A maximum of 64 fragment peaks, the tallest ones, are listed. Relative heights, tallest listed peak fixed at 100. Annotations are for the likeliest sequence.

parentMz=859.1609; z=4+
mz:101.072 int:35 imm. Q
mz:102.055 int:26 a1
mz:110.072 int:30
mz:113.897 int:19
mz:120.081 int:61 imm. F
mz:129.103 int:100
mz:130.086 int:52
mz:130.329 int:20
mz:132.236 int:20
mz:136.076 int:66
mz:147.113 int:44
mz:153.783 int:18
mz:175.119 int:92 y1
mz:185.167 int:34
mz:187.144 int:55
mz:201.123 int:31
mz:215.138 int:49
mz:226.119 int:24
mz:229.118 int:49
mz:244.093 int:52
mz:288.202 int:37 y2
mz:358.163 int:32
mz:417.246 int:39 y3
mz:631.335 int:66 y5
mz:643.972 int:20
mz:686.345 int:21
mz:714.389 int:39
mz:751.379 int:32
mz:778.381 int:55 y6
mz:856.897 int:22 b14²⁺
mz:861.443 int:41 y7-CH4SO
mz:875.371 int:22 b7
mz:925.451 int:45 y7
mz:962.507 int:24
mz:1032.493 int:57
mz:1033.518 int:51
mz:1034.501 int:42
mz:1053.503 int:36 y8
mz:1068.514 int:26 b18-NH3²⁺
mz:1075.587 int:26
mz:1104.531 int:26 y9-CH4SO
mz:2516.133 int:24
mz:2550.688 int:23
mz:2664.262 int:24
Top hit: EETKEEEPQEVDRLPEITIDQFM(+15.99)DVELR
Certainty: probable, 90%
Modified residues: oxidation on M23 | Elemental formula: C146H233N37O56S | Precursor error: -2.8 ppm | Matched intensity: 37% | Bonds covered: 9 of 27 | Precursor neutral mass: 3432.614 Da

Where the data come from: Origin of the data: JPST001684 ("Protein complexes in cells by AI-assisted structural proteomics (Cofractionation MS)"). Biological source: Bacillus subtilis subsp. subtilis str. 168. Sample conditions: strain: 168. Digest: trypsin. The instrument used was Q Exactive.